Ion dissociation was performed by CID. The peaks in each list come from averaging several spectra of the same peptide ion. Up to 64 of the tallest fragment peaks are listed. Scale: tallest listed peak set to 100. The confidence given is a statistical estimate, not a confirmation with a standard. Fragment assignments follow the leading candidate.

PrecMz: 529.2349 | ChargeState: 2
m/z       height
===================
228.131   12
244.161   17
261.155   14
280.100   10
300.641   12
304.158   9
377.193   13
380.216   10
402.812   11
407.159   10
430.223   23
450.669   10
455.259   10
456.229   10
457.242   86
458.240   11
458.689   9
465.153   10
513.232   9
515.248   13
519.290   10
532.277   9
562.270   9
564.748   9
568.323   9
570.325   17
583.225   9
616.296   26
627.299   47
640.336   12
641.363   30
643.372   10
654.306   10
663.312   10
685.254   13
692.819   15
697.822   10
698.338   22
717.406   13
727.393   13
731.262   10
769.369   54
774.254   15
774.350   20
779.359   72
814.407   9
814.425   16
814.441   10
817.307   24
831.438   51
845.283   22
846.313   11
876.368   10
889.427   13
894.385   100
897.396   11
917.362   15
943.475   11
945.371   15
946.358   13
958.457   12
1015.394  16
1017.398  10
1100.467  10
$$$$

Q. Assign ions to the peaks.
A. y7 894.385, y6 779.359, y5 616.296, y4 430.223, y2 244.161, b5 685.254, y7-H2O 876.368, int(YWG) 407.159

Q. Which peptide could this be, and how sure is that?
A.
* YDYWGEPK (prob. 99%)

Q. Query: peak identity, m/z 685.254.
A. The signal at m/z 685.254 corresponds to b5, namely the first 5 residues (YDYWG), charge 1+.